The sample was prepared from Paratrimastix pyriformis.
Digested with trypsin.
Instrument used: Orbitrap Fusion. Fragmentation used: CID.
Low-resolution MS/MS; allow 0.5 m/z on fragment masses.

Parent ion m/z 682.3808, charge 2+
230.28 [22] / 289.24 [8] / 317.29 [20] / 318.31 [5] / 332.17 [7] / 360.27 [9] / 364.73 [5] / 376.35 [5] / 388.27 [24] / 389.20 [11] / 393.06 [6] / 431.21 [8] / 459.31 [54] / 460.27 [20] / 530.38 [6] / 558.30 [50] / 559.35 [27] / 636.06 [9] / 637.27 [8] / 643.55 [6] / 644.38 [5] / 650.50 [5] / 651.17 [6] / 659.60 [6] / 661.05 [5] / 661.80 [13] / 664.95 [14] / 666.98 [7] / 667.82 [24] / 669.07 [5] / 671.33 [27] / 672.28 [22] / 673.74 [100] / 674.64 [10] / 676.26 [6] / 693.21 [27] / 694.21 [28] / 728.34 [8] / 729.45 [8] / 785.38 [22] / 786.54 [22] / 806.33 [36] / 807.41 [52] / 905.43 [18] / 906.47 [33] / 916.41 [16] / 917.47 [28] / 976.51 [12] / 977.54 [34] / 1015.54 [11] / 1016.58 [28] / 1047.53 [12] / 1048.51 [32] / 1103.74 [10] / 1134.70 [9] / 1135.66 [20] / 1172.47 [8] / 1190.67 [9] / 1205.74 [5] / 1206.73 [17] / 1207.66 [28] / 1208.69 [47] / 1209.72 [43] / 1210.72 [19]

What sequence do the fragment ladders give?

Precursor neutral mass is 1362.747 Da (m/z 682.3808, charge state 2+).

y series, C-terminal end first, starting from the mass of water plus a proton (19.018):
y? 693.21: +674.19 = a gap of unknown composition
y? 806.33: +113.12 = L/I
y? 905.43: +99.10 = V
y? 976.51: +71.08 = A
y? 1047.53: +71.02 = A
Step from the final y ion to the whole peptide (MH+): 316.22 = S with the terminal +229.16

b ladder from the N-terminus, baseline proton = 1.007:
b2 388.27: +387.26 = a gap that could be A + S, or G + T, after taking off the terminal +229.16
b3 459.31: +71.04 = A
b4 558.30: +98.99 = V
b5 671.33: +113.03 = L/I
b6 728.34: +57.01 = G
b7 785.38: +57.04 = G
b8 916.41: +131.03 = M
b9 1015.54: +99.13 = V
Step from the last b ion to MH+ less water: 330.20 = a gap of unknown composition

Sequence with mass gaps: [+229.1629]-SAAVLGGMV[330.20 Da]. Mass does not tell L from I, so L stands for either.

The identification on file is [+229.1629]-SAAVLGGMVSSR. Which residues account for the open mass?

330.20 Da is SSR, whose residues add up to 330.165.
Total: 1362.749 Da calculated, 1362.747 Da from the precursor.

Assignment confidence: secure
Peak labels: y7 at 693.21, y8 at 806.33, y9 at 905.43, y10 at 976.51, y11 at 1047.53, b2 at 388.27, b3 at 459.31, b4 at 558.30, b5 at 671.33, b6 at 728.34, b7 at 785.38, b8 at 916.41, b9 at 1015.54, y3-17 at 332.17, y7-17 at 676.26, a1 at 289.24, a2 at 360.27, a4 at 530.38, parent-18(2+) at 673.74, b3 iso1 at 460.27